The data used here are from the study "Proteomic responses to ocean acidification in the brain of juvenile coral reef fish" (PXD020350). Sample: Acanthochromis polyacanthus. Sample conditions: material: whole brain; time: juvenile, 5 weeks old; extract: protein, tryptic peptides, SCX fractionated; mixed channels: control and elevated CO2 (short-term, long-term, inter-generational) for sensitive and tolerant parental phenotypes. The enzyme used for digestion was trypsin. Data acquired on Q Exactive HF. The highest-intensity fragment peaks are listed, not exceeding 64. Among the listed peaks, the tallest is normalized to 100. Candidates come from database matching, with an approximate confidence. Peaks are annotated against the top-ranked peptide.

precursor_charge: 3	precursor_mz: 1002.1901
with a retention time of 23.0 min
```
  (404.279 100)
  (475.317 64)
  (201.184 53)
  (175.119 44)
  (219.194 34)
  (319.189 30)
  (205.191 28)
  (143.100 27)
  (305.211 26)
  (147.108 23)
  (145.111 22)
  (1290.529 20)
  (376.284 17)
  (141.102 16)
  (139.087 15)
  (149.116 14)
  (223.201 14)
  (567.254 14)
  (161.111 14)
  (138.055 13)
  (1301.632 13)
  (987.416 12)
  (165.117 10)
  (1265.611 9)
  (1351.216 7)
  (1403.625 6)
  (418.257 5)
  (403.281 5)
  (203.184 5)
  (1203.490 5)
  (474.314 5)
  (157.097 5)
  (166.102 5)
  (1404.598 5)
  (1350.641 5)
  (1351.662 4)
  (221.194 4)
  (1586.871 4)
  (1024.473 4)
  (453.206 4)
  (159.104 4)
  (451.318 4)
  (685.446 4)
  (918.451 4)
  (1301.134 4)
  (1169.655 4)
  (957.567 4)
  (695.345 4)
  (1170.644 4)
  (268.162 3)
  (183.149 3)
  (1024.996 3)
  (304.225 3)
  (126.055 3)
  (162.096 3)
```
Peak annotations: y1 +R (175.119), y3 +YD (453.206), y4 +N (567.254), y7 +YQE (987.416), y9 +SE (1203.490), y10 +S (1290.529), y11 +L (1403.625), y12++ +K(+304.21) (918.451), y19++ (1265.611), y20++ +A (1301.134), b1 +(+304.21)-V (404.279), b2 +A (475.317), b4 +PI (685.446), b7 +GSQ (957.567), b9 +PD (1169.655), a1 (376.284), cleaved tag (305.211)
Possible sequences:
  (+304.21)-VAPIGSQPDK(+304.21)LSSEYQENYDR (0.99)
PTMs: an iTRAQ 8-plex tag on the N-terminus and an iTRAQ 8-plex tag on K10
Calculated monoisotopic mass: 3003.5399 Da
Error: +2.8 ppm
Share of listed intensity explained: 44%
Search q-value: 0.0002
From protein: Methylcrotonoyl-CoA carboxylase beta chain, mitochondrial (A0A3Q1F421)
Taxon: Acanthochromis polyacanthus
Precursor neutral mass: 3003.548 Da